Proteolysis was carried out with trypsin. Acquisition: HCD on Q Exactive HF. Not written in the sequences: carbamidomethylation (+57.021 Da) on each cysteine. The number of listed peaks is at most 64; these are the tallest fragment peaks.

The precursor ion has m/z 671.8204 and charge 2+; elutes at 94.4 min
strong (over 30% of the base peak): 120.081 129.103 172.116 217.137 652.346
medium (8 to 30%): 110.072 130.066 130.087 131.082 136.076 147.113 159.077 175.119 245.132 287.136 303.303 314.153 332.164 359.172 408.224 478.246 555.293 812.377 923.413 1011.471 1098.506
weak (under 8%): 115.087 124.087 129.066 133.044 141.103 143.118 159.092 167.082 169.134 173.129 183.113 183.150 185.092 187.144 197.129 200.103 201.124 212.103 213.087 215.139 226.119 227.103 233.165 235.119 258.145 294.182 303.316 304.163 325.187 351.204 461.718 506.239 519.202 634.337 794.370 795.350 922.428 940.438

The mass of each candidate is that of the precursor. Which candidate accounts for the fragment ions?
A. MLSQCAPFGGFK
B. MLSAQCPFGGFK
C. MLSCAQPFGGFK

Selected: B, MLSAQCPFGGFK. How many b and y ions match? 11 for A, 13 for B and 11 for C.

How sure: confident
Fragment matches: 217.137 is a2, 652.346 is y6, 129.103 is y1-18, 120.081 is imm(F), 812.377 is y7, 408.224 is y4, 147.113 is y1, 1098.506 is y10, 245.132 is b2, 130.087 is y1-17, 923.413 is y8-17, 332.164 is b3, 555.293 is y5, 314.153 is b3-18, 131.082 is internal-SA-28, 359.172 is internal-PFGG, 287.136 is internal-SAQ, 159.077 is internal-SA, 1011.471 is y9, 351.204 is y3, 183.113 is internal-LS-18, 506.239 is y9^2, 201.124 is internal-LS, 940.438 is y8, 200.103 is internal-AQ, 294.182 is y2, 795.350 is y7-17, 173.129 is internal-LS-28, 133.044 is imm(C(cam))